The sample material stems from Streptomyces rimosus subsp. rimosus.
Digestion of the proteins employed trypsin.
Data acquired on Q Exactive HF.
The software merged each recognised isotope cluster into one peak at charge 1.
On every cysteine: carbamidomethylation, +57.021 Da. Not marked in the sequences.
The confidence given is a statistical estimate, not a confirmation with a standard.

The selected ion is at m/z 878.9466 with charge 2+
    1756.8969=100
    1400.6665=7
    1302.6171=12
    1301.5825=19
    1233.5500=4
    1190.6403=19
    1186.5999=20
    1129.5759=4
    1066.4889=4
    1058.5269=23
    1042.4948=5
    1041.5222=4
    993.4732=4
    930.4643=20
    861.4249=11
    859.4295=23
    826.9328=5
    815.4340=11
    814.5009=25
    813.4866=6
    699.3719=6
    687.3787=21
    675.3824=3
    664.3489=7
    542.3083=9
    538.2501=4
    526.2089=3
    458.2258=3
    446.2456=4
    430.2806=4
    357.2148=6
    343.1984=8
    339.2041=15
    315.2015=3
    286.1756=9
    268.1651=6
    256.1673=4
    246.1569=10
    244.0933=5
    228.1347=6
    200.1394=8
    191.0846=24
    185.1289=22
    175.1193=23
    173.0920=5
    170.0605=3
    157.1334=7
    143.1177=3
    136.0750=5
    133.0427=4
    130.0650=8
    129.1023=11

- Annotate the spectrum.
  175.1193 -> y_1 +R | 430.2806 -> y_4 +AAL | 687.3787 -> y_7 +AGE | 859.4295 -> y_9 +GD | 930.4643 -> y_10 +A | 1058.5269 -> y_11 +Q | 1129.5759 -> y_12 +A | 1186.5999 -> y_13 +G | 1400.6665 -> y_15 +VD | 185.1289 -> b_2 +LA | 286.1756 -> b_3 +T | 357.2148 -> b_4 +A | 699.3719 -> b_8 | 268.1651 -> b_3-H2O | 339.2041 -> b_4-H2O | 157.1334 -> a_2 | 1756.8969 -> precursor | 173.0920 -> int. AT | 244.0933 -> int. DGA | 256.1673 -> int. AAL | 343.1984 -> int. ATAV

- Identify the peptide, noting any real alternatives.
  {"LATAVDGAQAGDAGEAALR": "99%"}

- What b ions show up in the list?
  b2, b3, b4 and b8.

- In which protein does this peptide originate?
  Acyl-CoA dehydrogenase AidB (aidB1, A0ABY3YW52), residues 374 to 392.

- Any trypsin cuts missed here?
  Count: 0.